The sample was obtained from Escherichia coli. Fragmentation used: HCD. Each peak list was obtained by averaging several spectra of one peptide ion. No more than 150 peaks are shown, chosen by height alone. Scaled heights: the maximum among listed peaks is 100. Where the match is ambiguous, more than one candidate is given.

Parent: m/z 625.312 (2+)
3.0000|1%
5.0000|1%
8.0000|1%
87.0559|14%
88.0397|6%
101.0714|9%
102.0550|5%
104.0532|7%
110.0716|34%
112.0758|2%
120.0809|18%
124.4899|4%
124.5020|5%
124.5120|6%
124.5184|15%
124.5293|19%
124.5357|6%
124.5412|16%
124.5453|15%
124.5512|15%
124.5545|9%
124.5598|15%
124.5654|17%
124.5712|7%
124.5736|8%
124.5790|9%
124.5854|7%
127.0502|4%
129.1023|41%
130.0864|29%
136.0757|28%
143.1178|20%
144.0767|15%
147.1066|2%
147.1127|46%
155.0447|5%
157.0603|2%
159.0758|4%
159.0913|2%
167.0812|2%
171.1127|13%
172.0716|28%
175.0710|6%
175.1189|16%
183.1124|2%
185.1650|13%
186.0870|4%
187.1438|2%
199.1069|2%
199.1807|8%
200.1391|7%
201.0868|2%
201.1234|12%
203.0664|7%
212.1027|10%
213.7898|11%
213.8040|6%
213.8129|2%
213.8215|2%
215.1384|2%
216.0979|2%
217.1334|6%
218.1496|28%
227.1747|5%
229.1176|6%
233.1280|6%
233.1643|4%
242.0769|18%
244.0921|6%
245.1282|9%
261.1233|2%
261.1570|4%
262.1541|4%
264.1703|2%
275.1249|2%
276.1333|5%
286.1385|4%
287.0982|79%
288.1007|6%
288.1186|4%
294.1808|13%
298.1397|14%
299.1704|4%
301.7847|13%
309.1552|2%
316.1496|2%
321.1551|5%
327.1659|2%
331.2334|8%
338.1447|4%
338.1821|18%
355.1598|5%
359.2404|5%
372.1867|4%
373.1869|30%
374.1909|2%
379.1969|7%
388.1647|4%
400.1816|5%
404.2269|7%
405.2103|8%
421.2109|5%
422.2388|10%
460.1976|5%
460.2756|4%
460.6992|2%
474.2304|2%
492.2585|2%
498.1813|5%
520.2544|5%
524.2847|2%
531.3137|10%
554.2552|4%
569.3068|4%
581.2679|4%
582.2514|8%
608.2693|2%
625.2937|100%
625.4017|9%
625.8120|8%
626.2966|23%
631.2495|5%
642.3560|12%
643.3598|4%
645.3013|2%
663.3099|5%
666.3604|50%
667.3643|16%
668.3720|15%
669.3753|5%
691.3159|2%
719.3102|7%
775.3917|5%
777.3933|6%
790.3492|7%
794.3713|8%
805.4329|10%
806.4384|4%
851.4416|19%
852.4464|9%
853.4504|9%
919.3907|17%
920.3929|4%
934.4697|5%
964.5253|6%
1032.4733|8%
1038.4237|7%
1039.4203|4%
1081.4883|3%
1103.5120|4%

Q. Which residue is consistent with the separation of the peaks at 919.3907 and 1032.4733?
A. That is a gap of 113.0826, so it matches leucine or isoleucine (L/I) (residue mass 113.0841).

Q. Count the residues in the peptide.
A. Residues: 11.

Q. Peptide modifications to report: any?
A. None.

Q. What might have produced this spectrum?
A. DSLEHHAEIAK (high)

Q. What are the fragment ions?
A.
y1	147.1127
y2	218.1496
y3	331.2334
y4	460.2756
y5	531.3137
y7	805.4329
y8	934.4697
y9^2	524.2847
b2	203.0664
b3	316.1496
b5	582.2514
b6	719.3102
b7	790.3492
b8	919.3907
b8^2	460.1976
b9	1032.4733
b10	1103.5120
y1-H2O	129.1023
y1-NH3	130.0864
y2-H2O	200.1391
y2-NH3	201.1234
b3-H2O	298.1397
a1	88.0397
a2	175.0710
a5	554.2552
a6	691.3159
internal HAE	338.1447
imm. E	102.0550
imm. H	110.0716
b8^2 iso1	460.6992
y7 iso1	806.4384
b8 iso1	920.3929

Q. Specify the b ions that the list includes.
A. b2, b3, b5, b6, b7, b8, b9 and b10.

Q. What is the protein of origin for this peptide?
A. Uronate isomerase (uxaC, P0A8G3), residues 162 to 172.

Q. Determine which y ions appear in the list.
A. y1, y2, y3, y4, y5, y7, y8 and y9.